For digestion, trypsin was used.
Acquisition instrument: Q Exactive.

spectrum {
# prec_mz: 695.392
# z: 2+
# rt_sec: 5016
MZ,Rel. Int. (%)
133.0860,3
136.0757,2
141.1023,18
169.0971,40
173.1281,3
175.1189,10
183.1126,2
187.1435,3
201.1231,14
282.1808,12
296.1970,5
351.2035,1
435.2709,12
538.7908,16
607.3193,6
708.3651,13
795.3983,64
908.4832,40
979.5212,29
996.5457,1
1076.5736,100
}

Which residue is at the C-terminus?
Arginine [R].

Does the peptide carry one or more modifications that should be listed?
No modifications to list.

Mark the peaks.
y(10)+ at 1076.5736 | y(7)+ at 795.3983 | y(8)+ at 908.4832 | int. PA at 169.0971 | y(9)+ at 979.5212 | int. PA-CO at 141.1023 | y(10)++ at 538.7908 | b(2)+ at 201.1231 | y(6)+ at 708.3651 | int. IPA at 282.1808 | y(3)+ at 435.2709 | y(1)+ at 175.1189 | y(5)+ at 607.3193 | b(3)-H2O+ at 296.1970 | a(2)+ at 173.1281 | b(2)-H2O+ at 183.1126

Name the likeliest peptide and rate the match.
LSIPAISTGDIFR
Estimated probability: 0.99